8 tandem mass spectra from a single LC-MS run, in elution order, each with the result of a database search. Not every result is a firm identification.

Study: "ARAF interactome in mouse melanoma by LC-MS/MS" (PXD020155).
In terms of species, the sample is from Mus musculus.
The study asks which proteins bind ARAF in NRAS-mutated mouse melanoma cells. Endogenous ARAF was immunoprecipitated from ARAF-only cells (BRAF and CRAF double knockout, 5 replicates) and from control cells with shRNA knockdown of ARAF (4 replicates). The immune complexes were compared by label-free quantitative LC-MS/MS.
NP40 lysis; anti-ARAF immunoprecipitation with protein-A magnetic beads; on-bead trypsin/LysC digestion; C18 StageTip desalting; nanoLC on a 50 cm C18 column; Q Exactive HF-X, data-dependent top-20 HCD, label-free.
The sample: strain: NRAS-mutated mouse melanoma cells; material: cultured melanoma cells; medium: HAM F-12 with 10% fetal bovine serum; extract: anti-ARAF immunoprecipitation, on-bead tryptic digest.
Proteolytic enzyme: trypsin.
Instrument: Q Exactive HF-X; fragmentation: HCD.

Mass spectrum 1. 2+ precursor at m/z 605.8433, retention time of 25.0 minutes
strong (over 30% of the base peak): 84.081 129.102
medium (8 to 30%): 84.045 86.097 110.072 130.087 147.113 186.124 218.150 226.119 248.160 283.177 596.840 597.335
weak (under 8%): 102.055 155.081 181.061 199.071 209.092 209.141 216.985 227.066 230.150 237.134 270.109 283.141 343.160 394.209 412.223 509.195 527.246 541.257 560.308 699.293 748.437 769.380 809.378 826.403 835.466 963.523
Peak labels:
y1 +K: 147.113
y2 +T: 248.160
b6: 748.437
b7 +S: 835.466
b8 +Q: 963.523
y1-H2O: 129.102
y1-NH3: 130.087
y2-H2O: 230.150
precursor-H2O²⁺: 596.840
precursor-NH3²⁺: 597.335
immonium Q-NH3: 84.045
immonium K-NH3: 84.081
immonium L/I: 86.097
Putative peptide: LYRTTLSQTK
Probability correct: 90%
Modified residues: none
Backbone bonds with an ion: 4 of 9
From protein: Unconventional myosin-Ib (Myo1b, P46735)
Protein positions: 1048-1057
Observed mass: 1209.672 Da

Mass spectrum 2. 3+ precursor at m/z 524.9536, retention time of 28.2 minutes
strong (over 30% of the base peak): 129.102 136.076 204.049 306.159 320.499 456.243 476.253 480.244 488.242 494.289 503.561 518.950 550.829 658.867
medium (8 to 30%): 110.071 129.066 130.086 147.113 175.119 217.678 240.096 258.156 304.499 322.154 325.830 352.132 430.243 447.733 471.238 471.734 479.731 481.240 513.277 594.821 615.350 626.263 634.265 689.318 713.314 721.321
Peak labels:
y1 +K: 147.113
y9²⁺: 494.289
y10²⁺ +I: 550.829
y11²⁺ +E: 615.350
y12²⁺ +S: 658.867
y1-H2O: 129.102
y1-NH3: 130.086
b2-NH3: 240.096
precursor-H2O³⁺: 518.950
Putative peptide: QQSEISAAVERARK
Probability correct: 90%
Modified residues: none
Backbone bonds with an ion: 5 of 13
From protein: Protein PRRC2C (Prrc2c, Q3TLH4)
Protein positions: 452-465
Observed mass: 1571.839 Da

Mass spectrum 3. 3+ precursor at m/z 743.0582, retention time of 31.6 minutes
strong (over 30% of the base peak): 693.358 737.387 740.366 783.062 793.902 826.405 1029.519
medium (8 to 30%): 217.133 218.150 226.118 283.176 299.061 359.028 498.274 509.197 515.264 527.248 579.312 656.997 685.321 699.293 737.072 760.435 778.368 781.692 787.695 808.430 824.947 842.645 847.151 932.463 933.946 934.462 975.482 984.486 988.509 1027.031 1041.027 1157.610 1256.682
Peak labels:
b18²⁺: 933.946
b19²⁺ +T: 984.486
b20²⁺ +L: 1041.027
b19-H2O²⁺: 975.482
precursor-NH3³⁺: 737.387
Putative peptide: TSFRPVEVAGQHGGRSAETLK
Probability correct: 60%
Observed mass: 2226.153 Da

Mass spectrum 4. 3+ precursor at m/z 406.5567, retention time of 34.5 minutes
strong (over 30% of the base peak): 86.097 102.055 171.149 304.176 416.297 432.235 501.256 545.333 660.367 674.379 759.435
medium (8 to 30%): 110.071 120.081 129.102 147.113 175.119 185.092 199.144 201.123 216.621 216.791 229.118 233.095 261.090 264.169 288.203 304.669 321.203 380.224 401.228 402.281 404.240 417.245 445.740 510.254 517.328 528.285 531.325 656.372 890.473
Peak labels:
y1 +R: 175.119
y3 +KV: 402.281
y4 +E: 531.325
y5 +E: 660.367
y6 +V: 759.435
y6²⁺: 380.224
y7 +M: 890.473
y7²⁺: 445.740
b2 +VV: 199.144
y8-H2O²⁺: 501.256
a2: 171.149
immonium E: 102.055
Putative peptide: VVEMVEEKVR
Probability correct: 99%
Modified residues: none
Backbone bonds with an ion: 7 of 9
From protein: La-related protein 1 (Larp1, Q6ZQ58)
Protein positions: 441-450
Observed mass: 1216.648 Da

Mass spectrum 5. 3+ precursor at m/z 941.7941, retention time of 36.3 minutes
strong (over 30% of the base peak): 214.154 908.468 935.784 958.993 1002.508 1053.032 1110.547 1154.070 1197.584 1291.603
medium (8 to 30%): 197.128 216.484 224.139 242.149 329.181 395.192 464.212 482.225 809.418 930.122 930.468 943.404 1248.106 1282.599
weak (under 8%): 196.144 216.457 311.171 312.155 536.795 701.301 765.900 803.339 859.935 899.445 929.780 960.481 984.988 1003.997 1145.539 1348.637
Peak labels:
y10²⁺: 536.795
y15²⁺: 765.900
y16²⁺ +S: 809.418
y17²⁺ +T: 859.935
y18²⁺ +P: 908.468
y19²⁺ +T: 958.993
y20²⁺ +S: 1002.508
y21²⁺ +T: 1053.032
y22²⁺ +D: 1110.547
y23²⁺ +S: 1154.070
y24²⁺ +S: 1197.584
y25²⁺ +T: 1248.106
y26²⁺ +S: 1291.603
b2 +QL: 242.149
b3 +S: 329.181
y23-NH3²⁺: 1145.539
y26-H2O²⁺: 1282.599
b2-H2O: 224.139
b3-H2O: 311.171
b3-NH3: 312.155
b7-H2O: 701.301
b8-NH3: 803.339
a2: 214.154
precursor-H2O³⁺: 935.784
int(PV): 197.128
Putative peptide: QLSTSSDTSTPTSSGSQVAASTSQPVRR
Probability correct: 90%
Modified residues: none
Backbone bonds with an ion: 13 of 27
From protein: KAT8 regulatory NSL complex subunit 1 (Kansl1, Q80TG1)
Protein positions: 757-784
Observed mass: 2822.360 Da

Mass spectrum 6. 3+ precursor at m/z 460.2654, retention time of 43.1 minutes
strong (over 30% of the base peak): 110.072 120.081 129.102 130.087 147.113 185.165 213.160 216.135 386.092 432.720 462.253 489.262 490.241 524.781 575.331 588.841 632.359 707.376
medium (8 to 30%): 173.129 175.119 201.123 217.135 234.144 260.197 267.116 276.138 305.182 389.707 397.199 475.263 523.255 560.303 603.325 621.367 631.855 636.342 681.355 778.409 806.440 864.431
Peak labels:
y1 +K: 147.113
y2 +L: 260.197
y12²⁺: 621.367
b5²⁺: 276.138
b7²⁺ +IE: 397.199
b8 +A: 864.431
b8²⁺: 432.720
b9²⁺ +L: 489.262
b10²⁺ +A: 524.781
b11²⁺ +A: 560.303
y1-H2O: 129.102
y1-NH3: 130.087
immonium H: 110.072
Putative peptide: HGRAEIEALAALK
Probability correct: 99%
Modified residues: none
Backbone bonds with an ion: 8 of 12
From protein: Kinesin-like protein KIF1C (Kif1c, O35071)
Protein positions: 766-778
Observed mass: 1377.774 Da

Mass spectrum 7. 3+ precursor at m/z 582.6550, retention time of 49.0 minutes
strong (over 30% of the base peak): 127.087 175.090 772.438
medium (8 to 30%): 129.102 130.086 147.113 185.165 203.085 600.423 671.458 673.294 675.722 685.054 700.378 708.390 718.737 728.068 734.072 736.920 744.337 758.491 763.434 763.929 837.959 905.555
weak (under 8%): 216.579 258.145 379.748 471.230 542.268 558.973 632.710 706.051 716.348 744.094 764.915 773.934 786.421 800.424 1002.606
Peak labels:
y1 +K: 147.113
y5: 600.423
y6 +A: 671.458
y7 +S: 758.491
y7²⁺: 379.748
y8 +F: 905.555
y9 +P: 1002.606
y14²⁺: 736.920
y15²⁺ +A: 772.438
y16²⁺ +M: 837.959
y16³⁺: 558.973
b2 +AM: 203.085
b16²⁺: 800.424
y1-H2O: 129.102
y1-NH3: 130.086
y15-H2O²⁺: 763.434
y15-NH3²⁺: 763.929
a2: 175.090
Putative peptide: AMAGARDAPFSALRIAK
Probability correct: 99%
Modified residues: none
Backbone bonds with an ion: 9 of 16
From protein: A-kinase anchoring protein 17A (Akap17a, A0AAA9WW07)
Protein positions: 57-73
Observed mass: 1744.943 Da

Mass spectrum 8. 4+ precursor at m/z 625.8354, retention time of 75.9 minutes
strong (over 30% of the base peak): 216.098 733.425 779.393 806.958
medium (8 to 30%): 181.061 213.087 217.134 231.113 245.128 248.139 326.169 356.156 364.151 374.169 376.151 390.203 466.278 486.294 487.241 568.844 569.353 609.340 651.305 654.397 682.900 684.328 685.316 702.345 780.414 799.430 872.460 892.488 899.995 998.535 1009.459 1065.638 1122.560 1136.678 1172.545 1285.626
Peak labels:
y10: 1065.638
y11 +A: 1136.678
y11²⁺: 568.844
y13²⁺ +DL: 682.900
y14²⁺ +T: 733.425
y15²⁺ +F: 806.958
y16²⁺ +W: 899.995
b2 +SQ: 216.098
b4 +SA: 374.169
b7 +INT: 702.345
y18-H2O²⁺: 998.535
b4-H2O: 356.156
b7-H2O: 684.328
b7-NH3: 685.316
int(FTD): 364.151
Putative peptide: SQSAINTWFTDLAGTKPLTHLAK
Probability correct: 90%
Modified residues: none
Backbone bonds with an ion: 8 of 22
From protein: Mediator of RNA polymerase II transcription subunit 12 (Med12, A2AGH6)
Protein positions: 109-131
Observed mass: 2499.312 Da
Likely interfering peptide: LGTDPTHVMGLYPDLLPTDYRK, charge 4, m/z 626.32; its peaks: y3 466.278, y7 892.488, b11 1122.560, b12 1285.626